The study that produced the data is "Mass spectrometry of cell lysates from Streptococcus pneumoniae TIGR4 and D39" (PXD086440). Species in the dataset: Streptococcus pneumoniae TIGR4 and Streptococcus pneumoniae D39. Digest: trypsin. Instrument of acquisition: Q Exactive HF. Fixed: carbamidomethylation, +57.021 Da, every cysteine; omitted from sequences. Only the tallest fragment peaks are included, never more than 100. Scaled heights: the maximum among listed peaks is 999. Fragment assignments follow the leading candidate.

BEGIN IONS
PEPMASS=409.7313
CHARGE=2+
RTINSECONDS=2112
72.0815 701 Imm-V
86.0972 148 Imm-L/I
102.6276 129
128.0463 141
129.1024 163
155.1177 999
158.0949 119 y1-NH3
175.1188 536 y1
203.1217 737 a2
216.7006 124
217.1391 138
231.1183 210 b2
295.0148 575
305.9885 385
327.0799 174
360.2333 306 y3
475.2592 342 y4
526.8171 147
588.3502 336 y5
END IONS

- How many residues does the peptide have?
  Residue count: 7.

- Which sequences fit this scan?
  VMLDGKR
Estimated confidence: high, 98%

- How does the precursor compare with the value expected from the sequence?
  Calculated m/z: 409.7313; error: 0.0 ppm.

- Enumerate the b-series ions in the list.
  b2.

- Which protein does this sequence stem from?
  Small ribosomal subunit protein uS7 (rpsG, Q04MH8, Streptococcus pneumoniae), residues 30 to 36.